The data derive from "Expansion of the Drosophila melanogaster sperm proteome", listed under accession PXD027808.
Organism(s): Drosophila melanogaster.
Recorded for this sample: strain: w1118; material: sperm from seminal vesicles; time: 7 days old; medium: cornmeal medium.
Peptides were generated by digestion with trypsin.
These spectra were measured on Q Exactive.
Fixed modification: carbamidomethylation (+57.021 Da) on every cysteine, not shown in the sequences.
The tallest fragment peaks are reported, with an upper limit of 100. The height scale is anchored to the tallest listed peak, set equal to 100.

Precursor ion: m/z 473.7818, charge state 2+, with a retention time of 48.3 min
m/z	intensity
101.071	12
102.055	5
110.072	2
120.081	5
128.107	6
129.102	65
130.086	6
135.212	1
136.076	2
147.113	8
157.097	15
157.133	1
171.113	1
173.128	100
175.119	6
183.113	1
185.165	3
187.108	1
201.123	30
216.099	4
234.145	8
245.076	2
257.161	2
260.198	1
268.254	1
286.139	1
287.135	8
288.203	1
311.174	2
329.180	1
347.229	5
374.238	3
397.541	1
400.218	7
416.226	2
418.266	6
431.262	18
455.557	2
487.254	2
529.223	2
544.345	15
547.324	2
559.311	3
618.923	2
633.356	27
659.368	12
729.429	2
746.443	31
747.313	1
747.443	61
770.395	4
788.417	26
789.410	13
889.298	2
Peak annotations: 173.128 a2, 129.102 y1-H2O, 746.443 y7, 201.123 b2, 633.356 y6, 101.071 imm. Q, 287.135 internal SQA, 234.145 y2, 147.113 y1, 400.218 internal ISQA, 130.086 y1-NH3, 418.266 y4, 347.229 y3, 216.099 internal SQ, 311.174 internal ISQ-H2O, 329.180 internal ISQ, 183.113 b2-H2O
Proposed sequence: TVISQALSK 99%
Formula: C41H75N11O14
Monoisotopic mass: 945.5495 Da
Explained intensity: 58%
Backbone bonds with an ion: 6 of 8
Order not fixed by the main ion series: T1-V2, S4-Q5